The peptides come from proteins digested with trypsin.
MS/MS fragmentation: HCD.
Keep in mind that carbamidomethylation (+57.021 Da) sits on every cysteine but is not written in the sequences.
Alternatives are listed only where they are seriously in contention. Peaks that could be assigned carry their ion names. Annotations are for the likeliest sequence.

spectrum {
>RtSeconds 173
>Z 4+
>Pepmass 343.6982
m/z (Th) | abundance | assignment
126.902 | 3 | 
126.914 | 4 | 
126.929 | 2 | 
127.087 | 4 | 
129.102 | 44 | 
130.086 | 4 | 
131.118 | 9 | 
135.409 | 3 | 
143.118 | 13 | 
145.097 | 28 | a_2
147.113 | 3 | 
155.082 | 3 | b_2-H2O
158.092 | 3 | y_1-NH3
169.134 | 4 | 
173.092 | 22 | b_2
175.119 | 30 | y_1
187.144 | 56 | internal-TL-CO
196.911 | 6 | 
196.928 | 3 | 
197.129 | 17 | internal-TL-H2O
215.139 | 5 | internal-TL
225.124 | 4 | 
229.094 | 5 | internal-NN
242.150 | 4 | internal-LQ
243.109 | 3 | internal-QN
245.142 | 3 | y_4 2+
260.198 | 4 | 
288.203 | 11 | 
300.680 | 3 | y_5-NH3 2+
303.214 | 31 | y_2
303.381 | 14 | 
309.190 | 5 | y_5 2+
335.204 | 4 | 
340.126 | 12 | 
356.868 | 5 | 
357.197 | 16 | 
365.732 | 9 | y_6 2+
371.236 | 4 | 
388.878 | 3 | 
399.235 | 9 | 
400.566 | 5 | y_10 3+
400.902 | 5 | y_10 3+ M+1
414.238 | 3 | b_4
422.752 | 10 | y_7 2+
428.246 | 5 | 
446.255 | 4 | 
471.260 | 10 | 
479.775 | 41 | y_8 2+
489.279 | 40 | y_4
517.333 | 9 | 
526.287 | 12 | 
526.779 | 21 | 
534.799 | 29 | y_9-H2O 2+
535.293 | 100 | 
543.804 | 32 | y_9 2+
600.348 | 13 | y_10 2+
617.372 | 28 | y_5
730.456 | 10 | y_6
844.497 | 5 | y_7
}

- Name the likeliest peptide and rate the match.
  ATLQNNLKGEKR
Reliability: 99%
Alternatives: none